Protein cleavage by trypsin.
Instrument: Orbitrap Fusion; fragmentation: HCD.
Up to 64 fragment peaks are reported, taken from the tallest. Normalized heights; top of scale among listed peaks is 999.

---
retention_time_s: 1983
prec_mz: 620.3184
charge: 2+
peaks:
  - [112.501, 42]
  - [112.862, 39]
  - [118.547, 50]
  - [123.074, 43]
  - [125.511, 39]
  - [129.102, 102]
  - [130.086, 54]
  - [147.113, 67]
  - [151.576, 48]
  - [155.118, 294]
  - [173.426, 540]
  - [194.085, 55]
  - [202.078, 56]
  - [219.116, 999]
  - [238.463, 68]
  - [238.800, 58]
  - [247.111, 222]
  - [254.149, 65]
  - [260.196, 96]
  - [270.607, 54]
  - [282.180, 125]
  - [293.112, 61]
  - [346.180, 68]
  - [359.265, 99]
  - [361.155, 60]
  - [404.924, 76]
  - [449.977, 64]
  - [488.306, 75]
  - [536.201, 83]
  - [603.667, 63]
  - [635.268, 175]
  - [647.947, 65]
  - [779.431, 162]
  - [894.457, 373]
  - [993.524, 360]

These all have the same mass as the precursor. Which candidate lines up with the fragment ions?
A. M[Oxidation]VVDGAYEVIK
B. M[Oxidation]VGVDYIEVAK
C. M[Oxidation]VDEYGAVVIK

Chosen: A (M[Oxidation]VVDGAYEVIK).

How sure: very strong
Peak labels: 129.102 is y1-H2O, 130.086 is y1-NH3, 147.113 is y1, 219.116 is a2, 247.111 is b2, 260.196 is y2, 282.180 is b3-CH4SO, 293.112 is int YE, 346.180 is b3, 359.265 is y3, 488.306 is y4, 779.431 is y7, 894.457 is y8, 993.524 is y9